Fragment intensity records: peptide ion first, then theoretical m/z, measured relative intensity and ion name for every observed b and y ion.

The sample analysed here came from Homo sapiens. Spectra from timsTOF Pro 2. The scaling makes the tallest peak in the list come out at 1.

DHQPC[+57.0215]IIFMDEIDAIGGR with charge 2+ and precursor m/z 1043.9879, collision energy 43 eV
253.093[0.78] <b_2>
381.152[0.83] <b_3>
473.283[0.75] <y_5>
588.310[0.69] <y_6>
751.319[1.00] <b_6>
1076.504[0.64] <y_10>
1223.573[0.28] <y_11>
1336.657[0.31] <y_12>
1449.741[0.56] <y_13>

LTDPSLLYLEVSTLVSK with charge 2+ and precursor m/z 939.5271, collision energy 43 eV
234.145[0.39] <y_2>
330.166[0.12] <b_3>
333.213[0.33] <y_3>
427.219[0.69] <b_4>
446.297[0.30] <y_4>
514.251[0.45] <b_5>
547.345[0.43] <y_5>
627.335[0.92] <b_6>
634.377[0.15] <y_6>
733.445[1.00] <y_7>
740.419[0.68] <b_7>
862.488[0.43] <y_8>
903.482[0.38] <b_8>
975.572[0.61] <y_9>
1016.566[0.11] <b_9>
1138.635[0.70] <y_10>
1244.677[0.12] <b_11>
1251.719[0.24] <y_11>
1364.804[0.14] <y_12>
1451.836[0.12] <y_13>
1548.888[0.38] <y_14>

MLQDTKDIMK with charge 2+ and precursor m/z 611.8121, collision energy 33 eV
391.237[0.18] <y_3>
506.264[0.21] <y_4>
634.359[0.97] <y_5>
717.360[1.00] <b_6>
735.407[0.20] <y_6>
832.387[0.38] <b_7>
850.434[0.98] <y_7>
945.471[0.38] <b_8>
978.492[0.51] <y_8>

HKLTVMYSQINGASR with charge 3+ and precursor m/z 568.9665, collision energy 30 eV
379.245[0.15] <b_3>
390.210[0.64] <y_4>
480.752[0.66] <b_8^2>
504.252[0.93] <y_5>
579.361[0.47] <b_5>
617.337[0.55] <y_6>
745.395[0.28] <y_7>
832.427[0.80] <y_8>
873.465[1.00] <b_7>
960.497[0.39] <b_8>
1088.556[0.16] <b_9>